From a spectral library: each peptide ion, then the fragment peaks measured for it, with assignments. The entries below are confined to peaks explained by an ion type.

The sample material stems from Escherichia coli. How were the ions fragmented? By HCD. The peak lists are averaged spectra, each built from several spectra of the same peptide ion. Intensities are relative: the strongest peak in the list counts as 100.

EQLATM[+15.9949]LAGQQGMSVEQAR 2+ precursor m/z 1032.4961
```
[175.120 22] [y_1]
[246.156 18] [y_2]
[258.109 25] [b_2]
[353.183 32] [b_3-H2O]
[371.189 17] [b_3]
[374.213 17] [y_3]
[424.219 17] [b_4-H2O]
[503.256 34] [y_4]
[525.268 14] [b_5-H2O]
[689.356 32] [y_6]
[857.423 10] [b_8-NH3]
[874.426 10] [b_8]
[877.416 43] [y_8]
[988.459 13] [y_9-NH3]
[1005.479 36] [y_9]
[1133.528 14] [y_10]
[1190.555 100] [y_11]
[1261.599 61] [y_12]
[1262.587 22] [y_12 M+1]
[1374.674 26] [y_13]
[1521.686 11] [y_14]
```
Certainty: very strong, 99%

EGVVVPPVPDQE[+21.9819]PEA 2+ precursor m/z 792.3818
```
[171.149 9] [VV-CO internal]
[187.072 29] [b_2]
[199.108 6] [PE-CO internal]
[199.144 7] [VV internal]
[227.103 8] [PE internal]
[256.166 6] [GVV internal]
[258.145 9] [a_3]
[268.129 9] [b_3-H2O]
[286.140 64] [b_3]
[316.151 10] [y_3]
[357.214 15] [a_4]
[385.209 21] [b_4]
[506.261 8] [PPVPD internal]
[595.233 20] [y_5]
[807.312 14] [y_7]
[1003.434 17] [y_9]
[1082.475 5] [y_10-H2O]
[1100.487 100] [y_10]
[1199.556 12] [y_11]
```
Certainty: very strong, 99%